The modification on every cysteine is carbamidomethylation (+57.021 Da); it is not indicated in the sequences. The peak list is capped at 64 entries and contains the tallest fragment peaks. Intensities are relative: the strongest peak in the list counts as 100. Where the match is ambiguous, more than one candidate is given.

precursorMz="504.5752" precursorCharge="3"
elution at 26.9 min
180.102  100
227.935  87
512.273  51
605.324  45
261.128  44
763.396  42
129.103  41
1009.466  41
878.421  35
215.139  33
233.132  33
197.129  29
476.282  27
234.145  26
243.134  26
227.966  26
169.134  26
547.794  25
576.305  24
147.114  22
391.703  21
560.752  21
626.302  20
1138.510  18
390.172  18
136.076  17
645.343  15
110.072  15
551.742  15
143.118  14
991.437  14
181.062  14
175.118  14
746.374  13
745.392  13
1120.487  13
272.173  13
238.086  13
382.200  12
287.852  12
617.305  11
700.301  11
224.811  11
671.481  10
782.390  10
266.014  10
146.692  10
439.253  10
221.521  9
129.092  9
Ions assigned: y1-H2O (129.103), y1 (147.114), b2-CH4SO (197.129), a2 (233.132), y2 (234.145), b2 (261.128), y7^2+ (382.200), int. M[Oxidation]IE (390.172), b4-CH4SO (439.253), y4 (476.282), y10-H2O^2+ (560.752), y5 (605.324), y11-H2O^2+ (617.305), y11^2+ (626.302), y7-H2O (745.392), y7-NH3 (746.374), y7 (763.396), y8 (878.421), y9-H2O (991.437), y9 (1009.466), y10-H2O (1120.487), y10 (1138.510)
Candidate: LM[Oxidation]IEMDGTENKSK (0.99)
PTMs: oxidation on M2
Elemental formula: C61H106N16O24S2
Error: +2.0 ppm
Share of listed intensity explained: 46%
Bonds covered: 9 of 12

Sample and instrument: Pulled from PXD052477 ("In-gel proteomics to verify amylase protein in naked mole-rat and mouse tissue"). The study's record names Mus musculus and Heterocephalus glaber. Digestion was done with trypsin. Which instrument and fragmentation? Orbitrap Exploris 480 and HCD.